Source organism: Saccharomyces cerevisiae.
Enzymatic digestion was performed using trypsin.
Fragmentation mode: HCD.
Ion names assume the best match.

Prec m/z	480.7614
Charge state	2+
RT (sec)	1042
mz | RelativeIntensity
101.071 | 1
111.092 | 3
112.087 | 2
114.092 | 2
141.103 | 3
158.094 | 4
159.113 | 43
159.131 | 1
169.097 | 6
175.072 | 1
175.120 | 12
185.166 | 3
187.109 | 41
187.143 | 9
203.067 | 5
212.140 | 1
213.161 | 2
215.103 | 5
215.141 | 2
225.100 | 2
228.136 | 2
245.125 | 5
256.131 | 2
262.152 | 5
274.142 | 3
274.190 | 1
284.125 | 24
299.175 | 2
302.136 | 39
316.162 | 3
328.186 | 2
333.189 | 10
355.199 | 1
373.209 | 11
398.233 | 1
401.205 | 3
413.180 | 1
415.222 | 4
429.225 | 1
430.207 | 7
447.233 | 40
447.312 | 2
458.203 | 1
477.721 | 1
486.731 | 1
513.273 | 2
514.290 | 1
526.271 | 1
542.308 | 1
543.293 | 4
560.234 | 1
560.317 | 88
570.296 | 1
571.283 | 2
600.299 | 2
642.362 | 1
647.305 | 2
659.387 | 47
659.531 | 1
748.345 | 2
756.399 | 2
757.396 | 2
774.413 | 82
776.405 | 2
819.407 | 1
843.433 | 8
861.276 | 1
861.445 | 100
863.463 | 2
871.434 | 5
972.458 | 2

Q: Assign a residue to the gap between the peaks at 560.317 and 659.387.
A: The residue matching the gap of 99.070 is valine (V), residue mass 99.068.

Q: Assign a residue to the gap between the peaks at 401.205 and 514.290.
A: Here the gap is 113.085, a match for leucine or isoleucine (L/I) with its residue mass of 113.084.

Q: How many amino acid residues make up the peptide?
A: It has 9 residues.

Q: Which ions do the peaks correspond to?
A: {"112.087": "immonium R-NH3", "158.094": "y1-NH3", "159.113": "a2", "169.097": "b2-H2O", "175.072": "int SD-CO", "175.120": "y1", "185.166": "int VL-CO", "187.109": "b2", "203.067": "int SD", "213.161": "int VL", "215.103": "int DV", "228.136": "int LN", "245.125": "y2-NH3", "262.152": "y2", "274.142": "a3", "284.125": "b3-H2O", "299.175": "int LNA", "302.136": "b3", "316.162": "y3-NH3", "328.186": "int DVL", "333.189": "y3", "373.209": "a4", "401.205": "b4", "415.222": "int SDVL", "429.225": "y4-H2O", "430.207": "y4-NH3", "447.233": "y4", "514.290": "b5", "542.308": "y5-H2O", "543.293": "y5-NH3", "560.317": "y5", "642.362": "y6-NH3", "659.387": "y6", "756.399": "y7-H2O", "774.413": "y7", "843.433": "y8-H2O", "861.445": "y8"}

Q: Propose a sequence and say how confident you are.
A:
#1 VSDVLNASR: secure

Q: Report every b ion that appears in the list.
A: b2, b3, b4 and b5.